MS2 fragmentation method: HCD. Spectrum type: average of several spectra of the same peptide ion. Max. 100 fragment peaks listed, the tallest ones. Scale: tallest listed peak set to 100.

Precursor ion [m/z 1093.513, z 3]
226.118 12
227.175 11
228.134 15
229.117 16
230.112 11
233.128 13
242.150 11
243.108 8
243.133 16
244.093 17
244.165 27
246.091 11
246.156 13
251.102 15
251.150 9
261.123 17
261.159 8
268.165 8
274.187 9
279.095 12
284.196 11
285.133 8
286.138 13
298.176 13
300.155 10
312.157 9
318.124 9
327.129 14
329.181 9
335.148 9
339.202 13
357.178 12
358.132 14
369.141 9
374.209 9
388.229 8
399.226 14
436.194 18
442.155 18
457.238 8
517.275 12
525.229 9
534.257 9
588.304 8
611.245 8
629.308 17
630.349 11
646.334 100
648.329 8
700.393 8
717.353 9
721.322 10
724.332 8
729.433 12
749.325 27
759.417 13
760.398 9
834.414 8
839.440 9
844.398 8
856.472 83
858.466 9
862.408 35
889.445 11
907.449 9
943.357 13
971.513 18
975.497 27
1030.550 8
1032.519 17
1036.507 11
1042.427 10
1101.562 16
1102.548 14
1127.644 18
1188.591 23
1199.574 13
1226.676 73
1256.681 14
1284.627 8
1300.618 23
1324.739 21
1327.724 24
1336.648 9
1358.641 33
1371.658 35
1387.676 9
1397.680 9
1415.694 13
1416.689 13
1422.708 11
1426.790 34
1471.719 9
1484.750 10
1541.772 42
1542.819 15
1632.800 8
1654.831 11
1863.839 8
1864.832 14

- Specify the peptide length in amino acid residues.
  29 residues in total.

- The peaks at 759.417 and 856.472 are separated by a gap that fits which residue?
  The residue mass of proline (P) is 97.053, which matches the gap of 97.055.

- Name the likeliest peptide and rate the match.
  SETFFHLLGPGTQPNDDSFSMNPLPITC(+57.02)R 99%

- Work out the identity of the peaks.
  268.165 -> int. LGP | 284.196 -> int. LLG | 318.124 -> b3 | 327.129 -> int. PND | 335.148 -> y2 | 436.194 -> y3 | 442.155 -> int. PNDD | 525.229 -> int. ETFF | 629.308 -> y5-NH3 | 646.334 -> y5 | 721.322 -> a6 | 749.325 -> b6 | 759.417 -> y6 | 834.414 -> a7 | 839.440 -> y7-NH3 | 844.398 -> b7-H2O | 856.472 -> y7 | 862.408 -> b7 | 975.497 -> b8 | 1032.519 -> b9 | 1101.562 -> y9 | 1102.548 -> y9 iso1 | 1188.591 -> y10 | 1397.680 -> b13-H2O | 1415.694 -> b13 | 1416.689 -> b13 iso1 | 1422.708 -> y12 | 1863.839 -> y16 | 1864.832 -> y16 iso1

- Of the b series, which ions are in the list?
  b3, b6, b7, b8, b9 and b13.

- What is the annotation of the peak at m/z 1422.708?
  Peak at m/z 1422.708, assigned y12: the last 12 residues (SFSMNPLPITCR), charge 1+.